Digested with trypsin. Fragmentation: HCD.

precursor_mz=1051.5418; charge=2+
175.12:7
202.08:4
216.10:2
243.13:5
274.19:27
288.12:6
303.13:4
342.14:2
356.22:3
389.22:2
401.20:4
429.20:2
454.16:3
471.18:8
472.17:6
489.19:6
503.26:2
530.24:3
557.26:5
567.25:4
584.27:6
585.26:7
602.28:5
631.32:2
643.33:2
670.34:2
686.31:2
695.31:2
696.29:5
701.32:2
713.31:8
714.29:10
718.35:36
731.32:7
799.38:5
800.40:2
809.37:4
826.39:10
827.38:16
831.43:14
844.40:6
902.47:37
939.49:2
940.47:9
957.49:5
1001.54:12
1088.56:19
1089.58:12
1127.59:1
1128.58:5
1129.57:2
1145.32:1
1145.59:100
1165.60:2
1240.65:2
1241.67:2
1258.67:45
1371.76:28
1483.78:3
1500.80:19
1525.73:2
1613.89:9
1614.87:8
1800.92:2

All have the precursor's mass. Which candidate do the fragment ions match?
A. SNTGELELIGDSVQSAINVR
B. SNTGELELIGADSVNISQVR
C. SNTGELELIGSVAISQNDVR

Answer: C, SNTGELELIGSVAISQNDVR.

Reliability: 0.99
Peak identities: 175.12 y1+, 274.19 y2+, 389.22 y3+, 503.26 y4+, 631.32 y5+, 718.35 y6+, 831.43 y7+, 902.47 y8+, 1001.54 y9+, 1088.56 y10+, 1145.59 y11+, 1258.67 y12+, 1371.76 y13+, 1500.80 y14+, 1613.89 y15+, 202.08 b2+, 303.13 b3+, 489.19 b5+, 602.28 b6+, 731.32 b7+, 844.40 b8+, 957.49 b9+, 701.32 y6-NH3+, 1127.59 y11-H2O+, 1240.65 y12-H2O+, 1483.78 y14-NH3+, 342.14 b4-H2O+, 471.18 b5-H2O+, 472.17 b5-NH3+, 584.27 b6-H2O+, 585.26 b6-NH3+, 713.31 b7-H2O+, 714.29 b7-NH3+, 826.39 b8-H2O+, 827.38 b8-NH3+, 939.49 b9-H2O+, 940.47 b9-NH3+, 216.10 internal-NT, 243.13 internal-EL, 288.12 internal-TGE, 356.22 internal-LEL, 401.20 internal-TGEL, 429.20 internal-GELE